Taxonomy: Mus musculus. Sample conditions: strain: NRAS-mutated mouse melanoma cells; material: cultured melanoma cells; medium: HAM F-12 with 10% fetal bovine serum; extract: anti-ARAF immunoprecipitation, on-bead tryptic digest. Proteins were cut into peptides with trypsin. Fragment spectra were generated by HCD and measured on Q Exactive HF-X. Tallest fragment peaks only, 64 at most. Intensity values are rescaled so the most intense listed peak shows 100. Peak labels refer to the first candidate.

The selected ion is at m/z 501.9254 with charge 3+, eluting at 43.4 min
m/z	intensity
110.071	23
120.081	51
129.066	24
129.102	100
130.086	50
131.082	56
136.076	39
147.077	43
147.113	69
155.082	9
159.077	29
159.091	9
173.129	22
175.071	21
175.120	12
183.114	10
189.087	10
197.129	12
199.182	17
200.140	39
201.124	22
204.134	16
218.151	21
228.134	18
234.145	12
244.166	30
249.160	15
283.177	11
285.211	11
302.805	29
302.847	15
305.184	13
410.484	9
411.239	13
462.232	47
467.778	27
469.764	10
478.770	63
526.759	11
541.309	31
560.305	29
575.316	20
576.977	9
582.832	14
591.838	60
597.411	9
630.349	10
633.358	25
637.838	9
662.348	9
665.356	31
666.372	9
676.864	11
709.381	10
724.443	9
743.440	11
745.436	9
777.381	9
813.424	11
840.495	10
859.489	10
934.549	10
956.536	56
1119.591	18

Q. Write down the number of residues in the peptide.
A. Residue count: 13.

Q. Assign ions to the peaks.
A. 147.113 y1+ | 218.151 y2+ | 183.114 y3++ | 411.239 y7++ | 934.549 y8+ | 467.778 y8++ | 541.309 y9++ | 591.838 y10++ | 665.356 y11++ | 175.071 b2+ | 129.102 y1-H2O+ | 130.086 y1-NH3+ | 200.140 y2-H2O+ | 201.124 y2-NH3+ | 582.832 y10-H2O++ | 633.358 y11-CH4SO++ | 147.077 a2+ | 120.081 F immonium

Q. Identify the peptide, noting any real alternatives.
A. {"SSM[Oxidation]TFLTRQAFAK": "99%"}
Looks chimeric with: LTRLLQDSLGGNSK/3 at m/z 501.28, with 234.145 y2+ | 462.232 y5+ | 575.316 y6+ | 597.411 b5+ | 662.348 y7+ | 777.381 y8+ | 840.495 b7+